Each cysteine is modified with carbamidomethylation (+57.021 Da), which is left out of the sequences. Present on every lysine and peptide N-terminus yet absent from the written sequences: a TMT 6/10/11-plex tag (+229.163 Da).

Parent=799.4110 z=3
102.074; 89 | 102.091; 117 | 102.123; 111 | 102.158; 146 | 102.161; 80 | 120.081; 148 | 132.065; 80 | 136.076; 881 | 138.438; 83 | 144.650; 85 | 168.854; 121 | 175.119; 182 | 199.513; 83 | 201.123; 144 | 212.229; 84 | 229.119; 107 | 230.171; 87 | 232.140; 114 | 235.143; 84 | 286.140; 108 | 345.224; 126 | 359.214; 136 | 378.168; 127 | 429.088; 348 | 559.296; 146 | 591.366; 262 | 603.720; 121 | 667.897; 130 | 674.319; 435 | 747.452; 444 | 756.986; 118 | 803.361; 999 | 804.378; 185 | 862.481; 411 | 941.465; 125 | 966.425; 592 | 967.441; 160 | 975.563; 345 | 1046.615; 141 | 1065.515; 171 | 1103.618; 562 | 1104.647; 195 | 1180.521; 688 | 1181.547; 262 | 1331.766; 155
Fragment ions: 175.12 is y1, 232.14 is y2, 345.22 is y3, 591.37 is y5, 747.45 is y7, 862.48 is y8, 975.56 is y9, 1103.62 is y11, 359.21 is b1, 559.30 is b3, 674.32 is b4, 803.36 is b5, 966.43 is b6, 1180.52 is b8, 201.12 is internal DI-28, 229.12 is internal DI, 286.14 is internal DIG, 378.17 is internal YVD, 120.08 is imm F, 136.08 is imm Y, 230.17 is cleaved tag
Candidate: EEADEYVDIGALN(+0.98)GVFVLGR
P(correct): 99%
Molecular formula: C104[13C]4H167N24[15N]O36
Precursor mass error: +0.1 ppm
Bonds covered: 14 of 19
From protein: ATP-citrate synthase (Acly, P16638)
Position in protein: 1045-1064
Organism: Rattus norvegicus
Residues the ladder does not order: E2-A3, V7-D8, G10-A11, G14-V15, F16-V17

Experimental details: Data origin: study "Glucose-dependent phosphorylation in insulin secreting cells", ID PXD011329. Biological source: Rattus norvegicus. Sample details: strain: INS-1E; material: cell lysate; medium: Krebs-Ringer bicarbonate HEPES buffer; multiplexed conditions: high glucose 16.7 mM and low glucose 2.5 mM at 5, 30 and 60 min. Enzyme: trypsin. The instrument used was LTQ Orbitrap Elite.